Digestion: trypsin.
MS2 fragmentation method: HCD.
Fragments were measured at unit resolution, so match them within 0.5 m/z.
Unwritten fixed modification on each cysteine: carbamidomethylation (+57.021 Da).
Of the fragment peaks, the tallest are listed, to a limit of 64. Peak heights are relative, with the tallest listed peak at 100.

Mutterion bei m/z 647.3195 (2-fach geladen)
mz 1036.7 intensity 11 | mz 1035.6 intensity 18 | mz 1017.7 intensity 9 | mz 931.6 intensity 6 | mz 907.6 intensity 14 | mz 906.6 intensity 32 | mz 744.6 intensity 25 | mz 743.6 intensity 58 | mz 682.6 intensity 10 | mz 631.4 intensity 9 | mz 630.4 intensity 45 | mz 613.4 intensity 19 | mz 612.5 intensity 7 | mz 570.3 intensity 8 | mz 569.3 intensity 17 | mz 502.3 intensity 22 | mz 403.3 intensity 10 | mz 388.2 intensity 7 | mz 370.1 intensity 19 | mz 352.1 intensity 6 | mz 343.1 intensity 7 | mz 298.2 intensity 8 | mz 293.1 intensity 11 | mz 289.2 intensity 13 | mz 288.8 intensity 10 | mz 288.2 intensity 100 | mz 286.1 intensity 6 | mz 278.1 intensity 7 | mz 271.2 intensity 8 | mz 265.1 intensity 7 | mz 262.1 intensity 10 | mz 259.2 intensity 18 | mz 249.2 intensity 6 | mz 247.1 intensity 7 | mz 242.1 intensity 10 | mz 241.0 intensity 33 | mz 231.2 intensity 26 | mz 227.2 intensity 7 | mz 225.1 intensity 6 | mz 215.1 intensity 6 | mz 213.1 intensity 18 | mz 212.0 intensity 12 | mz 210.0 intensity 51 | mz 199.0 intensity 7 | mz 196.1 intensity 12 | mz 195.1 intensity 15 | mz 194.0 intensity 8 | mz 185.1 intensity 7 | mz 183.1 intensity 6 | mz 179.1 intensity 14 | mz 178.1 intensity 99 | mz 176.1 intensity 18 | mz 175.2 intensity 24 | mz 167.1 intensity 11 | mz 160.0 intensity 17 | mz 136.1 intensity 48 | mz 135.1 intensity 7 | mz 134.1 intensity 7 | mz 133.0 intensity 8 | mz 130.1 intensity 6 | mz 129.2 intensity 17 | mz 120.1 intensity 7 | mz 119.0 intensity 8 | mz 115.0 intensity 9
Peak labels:
| m/z | ion |
|---|---|
| 136.1 | imm. Y |
| 175.2 | y1 |
| 231.2 | a2 |
| 241.0 | b2-H2O |
| 259.2 | b2 |
| 271.2 | y2-NH3 |
| 288.2 | y2 |
| 388.2 | b3 |
| 403.3 | y3 |
| 502.3 | y4 |
| 612.5 | y5-H2O |
| 613.4 | y5-NH3 |
| 630.4 | y5 |
| 631.4 | y5+i |
| 743.6 | y6 |
| 744.6 | y6+i |
| 906.6 | y7 |
| 907.6 | y7+i |
| 1035.6 | y8 |
| 1036.7 | y8+i |
Candidate peptides:
- EEEYLQVDLR 99%
Formula: C56H88N14O21; Theoretical neutral mass: 1292.6248 Da; Error: -0.3 ppm; Share of listed intensity explained: 49%; Cleavages seen: 8 of 9; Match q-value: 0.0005; Precursor neutral mass: 1292.624 Da; Order taken from the database: none